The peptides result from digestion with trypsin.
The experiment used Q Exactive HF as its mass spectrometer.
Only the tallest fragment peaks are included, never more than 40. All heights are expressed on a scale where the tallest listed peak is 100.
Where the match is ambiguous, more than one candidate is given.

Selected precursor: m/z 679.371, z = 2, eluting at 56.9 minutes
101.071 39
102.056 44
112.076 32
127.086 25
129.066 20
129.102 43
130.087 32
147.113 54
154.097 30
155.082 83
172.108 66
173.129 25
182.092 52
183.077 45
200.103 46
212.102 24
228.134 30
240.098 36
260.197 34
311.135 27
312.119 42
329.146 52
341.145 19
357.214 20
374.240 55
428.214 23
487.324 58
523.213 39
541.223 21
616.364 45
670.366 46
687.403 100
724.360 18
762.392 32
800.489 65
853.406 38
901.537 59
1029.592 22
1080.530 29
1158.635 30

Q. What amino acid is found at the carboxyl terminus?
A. That is lysine (K).

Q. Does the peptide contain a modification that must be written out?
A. No, none.

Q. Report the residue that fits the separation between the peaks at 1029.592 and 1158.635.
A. Delta = 129.043; match: glutamate (E) (residue mass 129.043).

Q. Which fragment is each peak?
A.
| m/z | ion |
|---|---|
| 147.113 | y1+ +K |
| 260.197 | y2+ +I |
| 374.240 | y3+ +N |
| 487.324 | y4+ +L |
| 616.364 | y5+ +E |
| 687.403 | y6+ +A |
| 800.489 | y7+ +L |
| 901.537 | y8+ +T |
| 1029.592 | y9+ +Q |
| 1158.635 | y10+ +E |
| 200.103 | b2+ +QA |
| 329.146 | b3+ +E |
| 129.102 | y1-H2O+ |
| 130.087 | y1-NH3+ |
| 357.214 | y3-NH3+ |
| 182.092 | b2-H2O+ |
| 183.077 | b2-NH3+ |
| 311.135 | b3-H2O+ |
| 312.119 | b3-NH3+ |
| 541.223 | b5-NH3+ |
| 724.360 | b7-H2O+ |
| 853.406 | b8-H2O+ |
| 1080.530 | b10-H2O+ |
| 101.071 | a1+ |
| 172.108 | a2+ |
| 670.366 | prec-H2O++ |
| 228.134 | LN internal |
| 428.214 | AELN internal |
| 102.056 | Imm-E |

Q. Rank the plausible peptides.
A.
* QAEQTLAELNIK (prob. 0.99)

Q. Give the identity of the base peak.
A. The peak at m/z 687.403 belongs to y6+, i.e. the last 6 residues (AELNIK), charge 1+.

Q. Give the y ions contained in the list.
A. y1, y2, y3, y4, y5, y6, y7, y8, y9 and y10.

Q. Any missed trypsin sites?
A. The peptide contains none.

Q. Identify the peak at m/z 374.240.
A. Peak m/z 374.240 -> y3+: the last 3 residues (NIK), charge 1+.